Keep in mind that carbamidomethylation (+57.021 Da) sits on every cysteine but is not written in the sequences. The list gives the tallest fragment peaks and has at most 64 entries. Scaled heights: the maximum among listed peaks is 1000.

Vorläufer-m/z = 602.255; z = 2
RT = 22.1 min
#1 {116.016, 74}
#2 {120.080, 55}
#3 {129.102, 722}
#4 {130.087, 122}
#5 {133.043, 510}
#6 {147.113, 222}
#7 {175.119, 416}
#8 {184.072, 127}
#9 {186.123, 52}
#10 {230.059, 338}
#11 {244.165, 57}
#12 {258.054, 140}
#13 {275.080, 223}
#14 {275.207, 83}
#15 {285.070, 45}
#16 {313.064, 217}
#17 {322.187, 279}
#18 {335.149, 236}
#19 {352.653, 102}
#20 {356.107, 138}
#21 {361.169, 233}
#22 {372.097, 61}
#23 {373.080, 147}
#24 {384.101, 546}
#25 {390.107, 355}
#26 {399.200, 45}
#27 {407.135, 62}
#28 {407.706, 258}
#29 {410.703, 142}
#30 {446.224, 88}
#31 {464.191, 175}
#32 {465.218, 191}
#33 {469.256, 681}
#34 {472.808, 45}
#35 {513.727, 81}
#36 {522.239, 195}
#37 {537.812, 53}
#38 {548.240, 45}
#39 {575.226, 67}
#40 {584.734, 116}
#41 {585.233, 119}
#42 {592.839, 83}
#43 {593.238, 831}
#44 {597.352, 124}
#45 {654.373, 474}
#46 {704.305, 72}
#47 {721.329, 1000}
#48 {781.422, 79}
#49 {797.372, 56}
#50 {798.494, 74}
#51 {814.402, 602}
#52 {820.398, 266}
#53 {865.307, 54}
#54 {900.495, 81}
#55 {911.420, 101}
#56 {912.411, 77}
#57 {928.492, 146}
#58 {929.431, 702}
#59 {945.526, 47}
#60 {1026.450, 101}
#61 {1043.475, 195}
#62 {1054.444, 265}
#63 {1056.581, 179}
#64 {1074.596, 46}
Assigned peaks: 929.431 (y7); 469.256 (y3); 814.402 (y6); 133.043 (a1); 654.373 (y5); 175.119 (y1); 390.107 (b3); 322.187 (y2); 407.706 (y6(2+)); 275.080 (b2); 1043.475 (y8); 522.239 (y8(2+)); 465.218 (y7(2+)); 373.080 (b3-NH3); 258.054 (b2-NH3); 597.352 (y4); 1026.450 (y8-NH3); 911.420 (y7-H2O); 513.727 (y8-NH3(2+)); 912.411 (y7-NH3); 372.097 (b3-H2O); 797.372 (y6-NH3); 120.080 (immonium F); 186.123 (GK internal)
Possible peptides:
- CNDCGKFFR: 99%
Modified residues: only the fixed ones; Elemental formula: C50H74N16O15S2; Calculated mass: 1202.4961 Da; Matched intensity: 45%; Precursor neutral mass: 1202.495 Da; Stretches of unproven order: none

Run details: Recorded for this sample: run type: standard. Fragmentation | HCD. These are synthetic peptides, not a digest.